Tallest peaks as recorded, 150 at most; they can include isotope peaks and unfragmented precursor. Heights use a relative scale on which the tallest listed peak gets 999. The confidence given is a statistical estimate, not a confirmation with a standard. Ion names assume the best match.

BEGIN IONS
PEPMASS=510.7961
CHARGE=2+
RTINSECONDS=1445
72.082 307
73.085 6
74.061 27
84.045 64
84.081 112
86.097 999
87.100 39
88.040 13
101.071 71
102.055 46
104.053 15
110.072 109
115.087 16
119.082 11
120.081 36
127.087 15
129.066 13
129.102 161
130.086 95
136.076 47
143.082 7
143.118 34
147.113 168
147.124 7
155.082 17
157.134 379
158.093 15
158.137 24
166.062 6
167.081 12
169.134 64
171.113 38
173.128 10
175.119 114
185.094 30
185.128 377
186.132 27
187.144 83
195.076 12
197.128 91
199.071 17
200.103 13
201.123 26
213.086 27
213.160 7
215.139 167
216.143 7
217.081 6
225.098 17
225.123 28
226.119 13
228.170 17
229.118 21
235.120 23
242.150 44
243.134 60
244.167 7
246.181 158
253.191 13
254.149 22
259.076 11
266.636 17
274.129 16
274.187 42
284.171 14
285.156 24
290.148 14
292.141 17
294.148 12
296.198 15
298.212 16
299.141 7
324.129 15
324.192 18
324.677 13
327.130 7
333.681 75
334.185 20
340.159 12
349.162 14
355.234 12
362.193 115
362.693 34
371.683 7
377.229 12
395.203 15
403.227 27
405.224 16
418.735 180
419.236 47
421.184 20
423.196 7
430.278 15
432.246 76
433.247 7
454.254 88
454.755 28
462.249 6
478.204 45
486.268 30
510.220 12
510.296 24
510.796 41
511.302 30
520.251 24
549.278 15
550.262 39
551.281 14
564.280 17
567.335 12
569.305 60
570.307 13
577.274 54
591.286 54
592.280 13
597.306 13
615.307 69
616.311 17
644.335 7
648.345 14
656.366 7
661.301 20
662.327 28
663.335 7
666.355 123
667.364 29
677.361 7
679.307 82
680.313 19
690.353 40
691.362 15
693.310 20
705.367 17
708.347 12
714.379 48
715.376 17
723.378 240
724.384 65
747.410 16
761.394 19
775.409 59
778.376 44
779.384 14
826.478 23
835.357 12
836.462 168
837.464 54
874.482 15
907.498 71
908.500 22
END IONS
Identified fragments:
86.097 imm. L/I
157.134 a2+
185.128 b2+
72.082 imm. V
723.378 y7+
418.735 y8++
836.462 y8+
147.113 y1+
129.102 y1-H2O+
246.181 y2+
666.355 y6+
362.193 y7++
84.081 imm. K-NH3
110.072 imm. H
130.086 y1-NH3+
454.254 y9++
432.246 y4+
333.681 y6++
907.498 y9+
724.384 y7+ M+1
84.045 imm. E-H2O
569.305 y5+
775.409 b8+
837.464 y8+ M+1
419.236 y8++ M+1
102.055 imm. E
242.150 ALG internal
510.796 p++
87.100 imm. L/I M+1
171.113 LG internal
143.118 LG-CO internal
362.693 y7++ M+1
511.302 p++ M+1
667.364 y6+ M+1
454.755 y9++ M+1
186.132 b2+ M+1
201.123 EV-CO internal
520.251 PHGEV internal
158.137 a2+ M+1
285.156 y5++
235.120 PH internal
908.500 y9+ M+1
229.118 EV internal
421.184 PHGE internal
334.185 y6++ M+1
228.170 y2-H2O+
705.367 y7-H2O+
292.141 GPH internal
155.082 GP internal
405.224 LGPH internal
298.212 b3+
747.410 a8+
324.129 HGE internal
874.482 b9+
127.087 GP-CO internal
648.345 y6-H2O+
349.162 GPHG internal
570.307 y5+ M+1
324.677 y6-H2O++
355.234 b4+
423.196 HGEV internal
433.247 y4+ M+1
73.085 imm. V M+1
Best hit: LALGPHGEVK
Estimated probability: 99%
Close rivals: none found
Chemical formula: C46H77N13O13 | Explained intensity: 70% | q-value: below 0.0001 | Protein's organism: Myxococcus xanthus | Observed mass: 1019.578 Da
Apparently also in the isolation window: ELVEM(+15.99)EVR, 2+, precursor 510.76. Ions: y1+ 175.119, b2+ 243.134, y2+ 274.187, y3+ 403.227, y4+ 550.262, y5+ 679.307, y6+ 778.376

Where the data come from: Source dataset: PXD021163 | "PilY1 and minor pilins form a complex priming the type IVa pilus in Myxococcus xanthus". organism=Myxococcus xanthus DK 1622. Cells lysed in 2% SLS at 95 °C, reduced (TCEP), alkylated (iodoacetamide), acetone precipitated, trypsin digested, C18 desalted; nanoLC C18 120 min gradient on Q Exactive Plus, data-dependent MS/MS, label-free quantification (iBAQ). The sample: strain: DK1622 derivative. Digested with trypsin.